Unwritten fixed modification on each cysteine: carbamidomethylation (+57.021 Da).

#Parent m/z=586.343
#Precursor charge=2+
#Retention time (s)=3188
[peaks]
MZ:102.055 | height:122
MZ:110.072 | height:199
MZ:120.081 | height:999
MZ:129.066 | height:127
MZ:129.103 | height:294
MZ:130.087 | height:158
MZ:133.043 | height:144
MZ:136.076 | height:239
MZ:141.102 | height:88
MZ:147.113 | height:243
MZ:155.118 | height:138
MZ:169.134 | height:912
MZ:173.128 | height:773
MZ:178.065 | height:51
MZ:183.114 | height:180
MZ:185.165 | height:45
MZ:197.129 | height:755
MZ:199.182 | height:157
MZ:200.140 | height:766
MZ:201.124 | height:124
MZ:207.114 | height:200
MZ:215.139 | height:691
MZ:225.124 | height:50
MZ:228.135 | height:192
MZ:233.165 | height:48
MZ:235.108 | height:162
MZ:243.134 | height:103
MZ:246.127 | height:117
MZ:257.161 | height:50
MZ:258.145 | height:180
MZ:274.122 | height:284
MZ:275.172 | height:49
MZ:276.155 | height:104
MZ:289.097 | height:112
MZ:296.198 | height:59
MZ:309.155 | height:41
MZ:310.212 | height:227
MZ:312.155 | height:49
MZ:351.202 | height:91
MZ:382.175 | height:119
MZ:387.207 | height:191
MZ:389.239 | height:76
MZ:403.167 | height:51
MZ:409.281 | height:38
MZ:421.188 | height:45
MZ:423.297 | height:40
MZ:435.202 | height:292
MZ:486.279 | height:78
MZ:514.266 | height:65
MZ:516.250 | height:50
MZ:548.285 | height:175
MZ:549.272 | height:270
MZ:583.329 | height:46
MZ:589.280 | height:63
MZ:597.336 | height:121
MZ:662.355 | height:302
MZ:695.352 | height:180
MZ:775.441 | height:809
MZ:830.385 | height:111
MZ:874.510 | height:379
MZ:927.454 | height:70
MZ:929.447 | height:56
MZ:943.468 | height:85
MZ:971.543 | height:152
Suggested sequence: SLPVILCIEK (prob. 99%)
PTMs: only the fixed ones
Monoisotopic mass: 1170.6682 Da
Explained intensity: 37%
Cleavages seen: 8 of 9
Residues the ladder does not order: S1-L2
Assigned peaks: 102.06 -> immonium E, 129.10 -> y1-H2O, 130.09 -> y1-NH3, 133.04 -> immonium C(cam), 147.11 -> y1, 173.13 -> a2, 183.11 -> b2-H2O, 201.12 -> b2, 258.15 -> y2-H2O, 276.16 -> y2, 310.21 -> internal-LPV, 387.21 -> internal-ILC, 389.24 -> y3, 403.17 -> internal-CIE, 423.30 -> internal-LPVI, 486.28 -> y8^2+, 516.25 -> internal-LCIE, 549.27 -> y4, 583.33 -> internal-PVILC, 662.36 -> y5, 775.44 -> y6, 874.51 -> y7
Probable second peptide in the scan: NILANMYGFK (2+, m/z 585.80): 228.14 -> b2, 351.20 -> y3, 514.27 -> y4, 830.39 -> y7, 943.47 -> y8

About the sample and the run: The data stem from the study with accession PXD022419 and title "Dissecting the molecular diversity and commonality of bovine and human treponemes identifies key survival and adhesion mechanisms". The sample: organism: Treponema pedis; material: cell pellet. Digestion: trypsin. Measured on Q Exactive.